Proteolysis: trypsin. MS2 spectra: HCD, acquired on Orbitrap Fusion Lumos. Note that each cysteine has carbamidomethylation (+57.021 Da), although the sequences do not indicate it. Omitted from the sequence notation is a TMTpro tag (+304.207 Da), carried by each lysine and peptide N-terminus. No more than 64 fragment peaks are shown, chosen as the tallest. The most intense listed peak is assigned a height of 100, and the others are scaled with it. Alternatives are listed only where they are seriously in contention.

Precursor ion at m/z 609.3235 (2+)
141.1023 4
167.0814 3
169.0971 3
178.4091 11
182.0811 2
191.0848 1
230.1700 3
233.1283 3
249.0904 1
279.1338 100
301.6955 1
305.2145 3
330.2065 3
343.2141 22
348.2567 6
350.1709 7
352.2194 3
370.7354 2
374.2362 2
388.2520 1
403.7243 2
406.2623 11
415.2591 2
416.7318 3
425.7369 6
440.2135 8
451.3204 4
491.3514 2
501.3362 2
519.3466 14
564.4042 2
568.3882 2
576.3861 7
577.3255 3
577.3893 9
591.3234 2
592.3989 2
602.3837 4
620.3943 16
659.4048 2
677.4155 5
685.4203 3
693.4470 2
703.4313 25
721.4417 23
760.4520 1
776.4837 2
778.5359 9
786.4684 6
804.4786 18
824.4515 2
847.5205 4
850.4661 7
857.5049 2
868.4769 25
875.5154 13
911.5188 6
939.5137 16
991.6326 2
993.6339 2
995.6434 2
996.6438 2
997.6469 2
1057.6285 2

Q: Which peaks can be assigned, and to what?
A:
- 141.1023: internal AP-CO
- 169.0971: internal AP
- 182.0811: y1
- 249.0904: internal TM[Oxidation]
- 279.1338: y2
- 305.2145: intact tag
- 350.1709: y3
- 406.2623: b1
- 491.3514: a2
- 501.3362: b2-H2O
- 519.3466: b2
- 577.3255: precursor-CH4SO 2+
- 592.3989: a3
- 602.3837: b3-H2O
- 620.3943: b3
- 693.4470: a4
- 703.4313: b4-H2O
- 721.4417: b4
- 804.4786: b5-CH4SO
- 850.4661: b5-H2O
- 868.4769: b5
- 875.5154: b6-CH4SO
- 911.5188: a6
- 939.5137: b6

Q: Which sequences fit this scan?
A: TLTTM[Oxidation]APY
Certainty: 99%
Competing matches: none close

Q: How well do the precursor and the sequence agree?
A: Calculated m/z: 609.3240; error: -0.8 ppm.